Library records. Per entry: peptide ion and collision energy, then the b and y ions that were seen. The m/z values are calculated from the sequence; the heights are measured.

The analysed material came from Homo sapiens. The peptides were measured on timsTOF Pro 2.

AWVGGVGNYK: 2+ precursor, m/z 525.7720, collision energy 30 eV
258.124[35%] b2
310.176[41%] y2
414.214[21%] b4
424.219[17%] y3
481.241[100%] y4
580.309[10%] y5
637.330[53%] y6
694.352[63%] y7
793.420[70%] y8
979.500[11%] y9

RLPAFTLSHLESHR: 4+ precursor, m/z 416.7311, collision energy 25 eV
270.192[40%] b2
389.701[73%] y6^2+
399.210[73%] y3
433.217[57%] y7^2+
438.282[86%] b4
489.759[50%] y8^2+
528.253[79%] y4
540.283[47%] y9^2+
585.351[90%] b5
641.337[100%] y5
778.395[91%] y6
865.427[54%] y7
978.512[63%] y8

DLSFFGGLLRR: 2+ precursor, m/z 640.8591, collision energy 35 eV
316.150[44%] b3
444.304[100%] y3
557.388[74%] y4
610.287[20%] b5
614.410[43%] y5
671.431[64%] y6
818.500[44%] y7
837.414[67%] b8
965.568[36%] y8
1106.599[49%] b10

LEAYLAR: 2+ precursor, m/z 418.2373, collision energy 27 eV
243.134[7%] b2
246.156[9%] y2
314.171[5%] b3
359.240[6%] y3
522.303[17%] y4
593.341[100%] y5
722.383[34%] y6

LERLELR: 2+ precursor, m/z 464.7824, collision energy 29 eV
243.134[57%] b2
288.203[100%] y2
399.235[91%] b3
417.246[27%] y3
512.319[40%] b4
530.330[52%] y4
641.362[94%] b5
754.446[44%] b6
815.473[77%] y6

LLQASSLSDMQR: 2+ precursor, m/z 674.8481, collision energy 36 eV
303.178[44%] y2
355.234[34%] b3
426.271[62%] b4
434.218[100%] y3
549.245[74%] y4
600.335[12%] b6
636.277[85%] y5
749.361[39%] y6
836.393[48%] y7
923.425[58%] y8
994.462[60%] y9
1122.521[73%] y10

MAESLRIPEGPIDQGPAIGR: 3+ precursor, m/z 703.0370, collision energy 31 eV
232.140[56%] y2
332.127[44%] b3
407.214[65%] y8^2+
416.262[10%] y4
512.283[83%] y10^2+
513.314[100%] y5
514.266[59%] b9^2+
540.793[62%] y11^2+
542.776[27%] b10^2+
570.336[52%] y6
591.303[52%] b11^2+
647.845[14%] b12^2+
653.841[39%] y13^2+
688.345[23%] b6
698.394[36%] y7
705.358[38%] b13^2+
710.383[10%] y14^2+
788.434[44%] y15^2+
797.898[45%] b15^2+
801.429[42%] b7
813.421[55%] y8
844.976[48%] y16^2+
888.492[57%] y17^2+
898.482[52%] b8
926.505[40%] y9
953.013[73%] y18^2+
988.532[75%] y19^2+
1023.558[26%] y10
1027.524[51%] b9
1080.580[57%] y11
1084.546[68%] b10
1209.622[54%] y12
1294.682[45%] b12
1306.675[27%] y13
1409.709[43%] b13

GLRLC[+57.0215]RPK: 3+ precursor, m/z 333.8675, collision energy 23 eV
244.166[34%] y2
327.214[40%] b3
337.194[100%] y5^2+
440.298[14%] b4
471.787[54%] y7^2+
560.297[40%] y4
600.329[51%] b5
673.381[79%] y5

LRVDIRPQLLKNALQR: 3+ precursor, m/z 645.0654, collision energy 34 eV
270.192[65%] b2
365.222[33%] y6^2+
484.288[48%] b4
487.299[14%] y4
597.372[100%] b5
601.342[34%] y5
666.927[14%] b11^2+
725.454[95%] y12^2+
729.437[59%] y6
759.467[48%] b13^2+
832.502[56%] y14^2+
880.039[84%] b15^2+

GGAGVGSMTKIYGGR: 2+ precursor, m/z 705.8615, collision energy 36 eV
342.177[17%] b5
452.225[64%] y4
486.231[43%] b7
565.309[88%] y5
693.404[100%] y6
718.319[33%] b9
794.452[76%] y7
925.492[32%] y8
959.498[13%] b11
1012.524[48%] y9
1069.546[85%] y10
1122.561[15%] b12
1168.614[51%] y11
1225.636[17%] y12